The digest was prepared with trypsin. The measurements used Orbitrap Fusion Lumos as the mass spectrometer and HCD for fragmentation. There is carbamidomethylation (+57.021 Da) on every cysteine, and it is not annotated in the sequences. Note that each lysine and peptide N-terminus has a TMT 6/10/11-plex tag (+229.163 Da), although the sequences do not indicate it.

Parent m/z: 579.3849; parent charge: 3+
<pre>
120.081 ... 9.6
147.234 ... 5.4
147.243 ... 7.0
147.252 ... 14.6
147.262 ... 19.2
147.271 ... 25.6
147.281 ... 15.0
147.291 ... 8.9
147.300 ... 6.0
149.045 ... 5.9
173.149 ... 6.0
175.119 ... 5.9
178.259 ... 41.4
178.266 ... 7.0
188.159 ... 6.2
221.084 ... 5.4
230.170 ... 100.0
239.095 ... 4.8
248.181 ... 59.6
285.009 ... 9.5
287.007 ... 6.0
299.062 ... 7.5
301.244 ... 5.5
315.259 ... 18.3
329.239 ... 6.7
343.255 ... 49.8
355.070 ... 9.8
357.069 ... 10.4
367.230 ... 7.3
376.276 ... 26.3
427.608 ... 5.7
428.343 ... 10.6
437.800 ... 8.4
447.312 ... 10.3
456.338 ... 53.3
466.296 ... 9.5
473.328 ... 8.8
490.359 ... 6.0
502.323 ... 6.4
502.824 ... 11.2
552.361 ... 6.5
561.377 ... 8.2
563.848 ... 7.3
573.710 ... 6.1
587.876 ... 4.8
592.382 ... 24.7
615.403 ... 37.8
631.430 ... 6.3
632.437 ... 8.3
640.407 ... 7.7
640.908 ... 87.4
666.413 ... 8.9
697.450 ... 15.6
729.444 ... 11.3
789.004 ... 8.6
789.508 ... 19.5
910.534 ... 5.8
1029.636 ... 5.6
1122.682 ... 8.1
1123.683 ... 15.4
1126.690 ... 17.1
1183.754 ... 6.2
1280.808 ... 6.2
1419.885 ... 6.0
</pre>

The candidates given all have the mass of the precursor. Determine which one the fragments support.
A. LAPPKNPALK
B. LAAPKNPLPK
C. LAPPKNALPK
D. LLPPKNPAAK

The answer is D, LLPPKNPAAK. The b and y ion matches total 3 for A, 4 for B, 4 for C and 12 for D.

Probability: 99%
Peak assignments: {"y1+": 376.276, "y2+": 447.312, "y4+": 615.403, "y5+": 729.444, "y7+": 1183.754, "y7++": 592.382, "y8+": 1280.808, "y8++": 640.908, "y8+++": 427.608, "y9++": 697.450, "b1+": 343.255, "b2+": 456.338, "b6++": 561.377, "b4-H2O+": 632.437, "a1+": 315.259, "a2+": 428.343, "precursor-NH3+++": 573.710, "int PPKN": 666.413, "intact tag": 230.170}